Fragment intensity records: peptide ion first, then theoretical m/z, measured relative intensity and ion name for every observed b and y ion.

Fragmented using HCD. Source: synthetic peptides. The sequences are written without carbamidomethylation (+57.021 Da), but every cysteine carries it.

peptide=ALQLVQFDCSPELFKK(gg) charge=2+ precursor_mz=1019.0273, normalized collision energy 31
> 185.128/15 (b2)
> 261.156/18 (y1)
> 313.187/100 (b3)
> 389.251/36 (y2)
> 426.271/62 (b4)
> 525.340/26 (b5)
> 536.319/30 (y3)
> 649.403/16 (y4)
> 653.398/8 (b6)
> 756.861/3 (y11^2)
> 778.446/2 (y5)
> 800.466/6 (b7)
> 806.395/4 (y12^2)
> 862.937/2 (y13^2)
> 875.499/37 (y6)
> 915.493/2 (b8)
> 926.967/2 (y14^2)
> 962.531/17 (y7)
> 1075.524/2 (b9)
> 1122.561/20 (y8)
> 1162.556/2 (b10)
> 1237.588/26 (y9)
> 1384.657/31 (y10)
> 1512.715/27 (y11)
> 1611.784/17 (y12)
> 1724.868/5 (y13)

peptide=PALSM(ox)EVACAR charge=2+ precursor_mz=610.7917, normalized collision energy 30
> 169.097/100 (b2)
> 175.119/10 (y1)
> 246.156/7 (y2)
> 282.181/33 (b3)
> 369.213/15 (b4)
> 406.187/13 (y3)
> 426.689/6 (y7^2)
> 470.205/9 (y8^2)
> 477.224/37 (y4)
> 516.249/6 (b5)
> 526.747/9 (y9^2)
> 562.265/4 (y10^2)
> 576.292/31 (y5)
> 645.291/7 (b6)
> 705.335/40 (y6)
> 744.360/5 (b7)
> 815.397/4 (b8)
> 852.370/30 (y7)
> 939.402/94 (y8)
> 1052.486/51 (y9)
> 1123.523/27 (y10)

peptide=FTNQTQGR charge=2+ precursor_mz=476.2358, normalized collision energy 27
> 175.119/12 (y1)
> 232.140/14 (y2)
> 249.123/29 (b2)
> 352.178/18 (y6^2)
> 360.199/15 (y3)
> 402.702/13 (y7^2)
> 461.247/34 (y4)
> 589.305/28 (y5)
> 703.348/100 (y6)
> 804.396/29 (y7)

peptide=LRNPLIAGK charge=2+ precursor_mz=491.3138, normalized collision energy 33
> 147.113/44 (y1)
> 204.134/94 (y2)
> 241.148/6 (b4^2)
> 270.192/10 (b2)
> 275.171/86 (y3)
> 297.690/9 (b5^2)
> 354.232/4 (b6^2)
> 384.235/32 (b3)
> 388.255/18 (y4)
> 389.750/1 (b7^2)
> 434.772/2 (y8^2)
> 481.288/4 (b4)
> 501.340/2 (y5)
> 594.372/93 (b5)
> 598.392/9 (y6)
> 707.456/100 (b6)
> 712.435/7 (y7)
> 778.493/70 (b7)
> 835.515/48 (b8)
> 868.536/2 (y8)